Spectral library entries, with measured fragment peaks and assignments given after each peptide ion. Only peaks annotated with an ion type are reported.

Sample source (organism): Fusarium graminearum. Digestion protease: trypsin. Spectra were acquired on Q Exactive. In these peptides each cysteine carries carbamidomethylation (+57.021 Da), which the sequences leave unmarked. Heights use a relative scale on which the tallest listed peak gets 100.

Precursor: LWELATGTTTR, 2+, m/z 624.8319
949.498 100 [y9], 707.370 67 [y7], 820.454 59 [y8],
300.172 56 [b2], 272.176 51 [a2], 636.333 42 [y6],
429.215 28 [b3], 535.285 24 [y5], 159.092 19 [imm W],
316.130 15 [WE internal], 931.488 14 [y9-H2O], 175.119 8 [y1],
1135.580 6 [y10], 689.361 5 [y7-H2O], 243.134 4 [EL internal],
478.261 4 [y4], 259.141 4 [y2-NH3], 288.135 3 [WE-CO internal],
215.140 3 [EL-CO internal], 314.172 3 [ELA internal], 377.216 3 [y3],
102.056 2 [imm E], 542.298 2 [b4], 500.252 2 [WELA internal],
401.220 2 [a3], 618.322 2 [y6-H2O], 619.310 2 [y6-NH3],
803.432 2 [y8-NH3], 613.332 2 [b5], 690.348 2 [y7-NH3],
559.779 2 [y10-NH3++], 345.183 1 [y7-H2O++], 185.129 1 [LA internal],
159.078 1 [TG internal], 276.166 1 [y2], 225.124 1 [EL-H2O internal],
461.235 1 [y4-NH3]
Probability: 0.99

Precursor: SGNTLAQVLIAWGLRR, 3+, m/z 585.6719
641.893 100 [y11++], 698.434 53 [y12++], 748.958 32 [y13++],
606.374 27 [y10++], 175.119 12 [y1], 542.345 12 [y9++],
805.981 11 [y14++], 492.810 10 [y8++], 797.467 10 [y14-NH3++],
200.103 9 [AQ internal], 741.417 8 [y6-NH3], 145.061 8 [b2],
342.141 8 [b4-H2O], 967.584 7 [y8-NH3], 854.498 7 [y7-NH3],
597.862 7 [y10-NH3++], 758.444 7 [y6], 259.104 6 [b3],
299.172 6 [AQV internal], 360.152 6 [b4], 216.099 5 [NT internal],
871.530 5 [y7], 825.980 5 [y15-NH3++], 739.948 4 [y13-H2O++],
1066.659 4 [y9-NH3], 834.493 4 [y15++], 796.977 3 [y14-H2O++],
670.381 3 [y5-NH3], 484.304 3 [y4-NH3], 455.227 3 [b5-H2O],
187.144 3 [TL-CO internal], 501.326 3 [y4], 984.612 3 [y8],
313.187 3 [LAQ internal], 197.129 3 [TL-H2O internal], 412.257 3 [LAQV internal],
436.268 3 [y7++], 255.109 3 [GNT-H2O internal], 198.087 2 [NT-H2O internal],
379.725 2 [y6++], 633.378 2 [y11-NH3++], 215.139 2 [TL internal],
172.072 2 [GN internal], 144.077 2 [GN-CO internal], 1083.686 2 [y9],
188.103 2 [NT-CO internal], 241.093 2 [b3-H2O], 456.213 2 [b5-NH3],
273.120 2 [GNT internal], 228.134 2 [QV internal], 579.672 2 [precursor-H2O+++],
185.129 1 [LA internal], 1265.759 1 [y11-NH3]
Probability: 0.99